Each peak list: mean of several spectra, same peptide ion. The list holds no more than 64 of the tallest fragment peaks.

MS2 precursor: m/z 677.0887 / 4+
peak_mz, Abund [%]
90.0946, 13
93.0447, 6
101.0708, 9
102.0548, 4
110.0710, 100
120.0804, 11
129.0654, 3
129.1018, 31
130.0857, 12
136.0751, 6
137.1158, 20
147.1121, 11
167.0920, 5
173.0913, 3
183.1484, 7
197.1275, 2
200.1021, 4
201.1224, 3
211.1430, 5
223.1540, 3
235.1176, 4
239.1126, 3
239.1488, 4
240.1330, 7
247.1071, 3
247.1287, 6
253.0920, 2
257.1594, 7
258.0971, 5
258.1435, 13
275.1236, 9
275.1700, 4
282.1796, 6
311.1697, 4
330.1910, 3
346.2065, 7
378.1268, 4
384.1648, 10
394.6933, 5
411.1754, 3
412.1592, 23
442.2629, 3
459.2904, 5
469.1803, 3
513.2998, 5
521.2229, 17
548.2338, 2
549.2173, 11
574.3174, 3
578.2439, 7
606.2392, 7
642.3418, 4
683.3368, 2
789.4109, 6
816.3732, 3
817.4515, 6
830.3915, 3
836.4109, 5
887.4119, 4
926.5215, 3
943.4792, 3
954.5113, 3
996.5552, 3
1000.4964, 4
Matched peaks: imm. Q at 101.0708, imm. H at 110.0710, imm. F at 120.0804, y1-18 at 129.1018, y1-17 at 130.0857, imm. Y at 136.0751, y1 at 147.1121, y2-18 at 257.1594, y2-17 at 258.1435, y2 at 275.1700, internal-PLA at 282.1796, y3 at 346.2065, internal-FDD at 378.1268, y4-17 at 442.2629, y4 at 459.2904, y5 at 574.3174, y7 at 836.4109
Peptide call: HY(+31.99)HHPLAIHLDHHTKFDDIAQK
Match probability: 0.90
Next best: n/a
PTMs: dioxidation on Y2
Monoisotopic mass: 2704.3259 Da
Backbone bonds with an ion: 6 of 21

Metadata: Source organism: Escherichia coli. Fragmentation method: HCD.